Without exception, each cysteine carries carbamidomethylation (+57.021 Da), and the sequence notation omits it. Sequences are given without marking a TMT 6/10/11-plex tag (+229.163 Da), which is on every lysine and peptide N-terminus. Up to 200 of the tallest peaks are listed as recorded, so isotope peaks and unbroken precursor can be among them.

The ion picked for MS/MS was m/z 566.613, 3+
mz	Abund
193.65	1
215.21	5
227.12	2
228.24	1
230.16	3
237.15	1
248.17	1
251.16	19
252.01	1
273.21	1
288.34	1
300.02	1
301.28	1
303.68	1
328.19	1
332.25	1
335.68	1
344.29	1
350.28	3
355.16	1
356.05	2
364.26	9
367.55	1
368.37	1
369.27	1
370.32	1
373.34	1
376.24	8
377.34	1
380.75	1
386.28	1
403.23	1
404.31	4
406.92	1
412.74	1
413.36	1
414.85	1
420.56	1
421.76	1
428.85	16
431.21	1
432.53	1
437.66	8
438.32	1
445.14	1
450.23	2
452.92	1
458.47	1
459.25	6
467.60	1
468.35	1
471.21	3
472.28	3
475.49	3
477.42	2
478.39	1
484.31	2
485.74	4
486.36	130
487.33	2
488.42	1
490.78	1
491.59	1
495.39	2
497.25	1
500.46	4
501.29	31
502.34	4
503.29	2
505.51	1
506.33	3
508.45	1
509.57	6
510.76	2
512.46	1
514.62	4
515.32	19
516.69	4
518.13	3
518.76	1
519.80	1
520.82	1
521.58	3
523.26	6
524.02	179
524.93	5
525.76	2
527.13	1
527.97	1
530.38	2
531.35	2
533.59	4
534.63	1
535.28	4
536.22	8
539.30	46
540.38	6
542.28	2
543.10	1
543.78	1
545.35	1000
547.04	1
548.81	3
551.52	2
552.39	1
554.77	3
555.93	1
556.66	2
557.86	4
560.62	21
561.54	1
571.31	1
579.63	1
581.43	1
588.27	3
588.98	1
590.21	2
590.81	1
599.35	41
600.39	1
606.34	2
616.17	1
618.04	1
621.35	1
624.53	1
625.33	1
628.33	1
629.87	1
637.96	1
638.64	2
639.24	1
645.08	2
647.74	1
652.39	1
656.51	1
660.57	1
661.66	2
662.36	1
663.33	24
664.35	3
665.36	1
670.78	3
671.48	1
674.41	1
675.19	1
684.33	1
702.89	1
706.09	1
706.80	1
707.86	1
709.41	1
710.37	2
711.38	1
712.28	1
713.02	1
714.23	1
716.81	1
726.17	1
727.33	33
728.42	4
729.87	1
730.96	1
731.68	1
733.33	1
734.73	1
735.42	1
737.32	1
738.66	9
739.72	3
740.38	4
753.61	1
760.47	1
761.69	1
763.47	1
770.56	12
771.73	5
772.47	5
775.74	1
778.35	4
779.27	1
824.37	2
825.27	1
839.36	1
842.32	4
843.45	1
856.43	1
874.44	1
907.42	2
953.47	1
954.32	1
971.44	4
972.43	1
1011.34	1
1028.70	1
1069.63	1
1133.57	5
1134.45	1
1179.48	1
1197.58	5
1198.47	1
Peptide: RDPEEDGM[Oxidation]M[Oxidation]K, probability 0.90
Mods: oxidation on M8 and oxidation on M9
Elemental formula: C63[13C]8H118N16[15N]2O25S2
Share of listed intensity explained: 12%
Bonds covered: 1 of 9
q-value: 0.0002
Protein match: Cohesin subunit SA-2 (STAG2, Q8N3U4)
Position in protein: 440-449
Measured neutral mass: 1696.817 Da
Residues the ladder does not order: R1-D2, P3-K10
Peaks accounted for:
* 599.35 = y8^2
* 501.29 = b2
* 486.36 = y6^2 or b6^2
* 560.62 = precursor-H2O^3
* 502.34 = b2 iso1

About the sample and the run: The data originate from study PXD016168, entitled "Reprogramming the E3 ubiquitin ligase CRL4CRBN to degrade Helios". Sample species: Homo sapiens. Experimental condition: run type: fraction series; strain: Jurkat; material: cells; health: T-cell acute lymphoblastic leukemia cell line; time: 4 hours; tmt channels: vehicle (DMSO) x3, ALV1 1 µM, ALV2 1 µM; fraction: 4. The enzyme used for digestion was trypsin. Instrument: Orbitrap Fusion Lumos (fragmentation by CID). Fragments were measured at unit resolution, so match them within 0.5 m/z.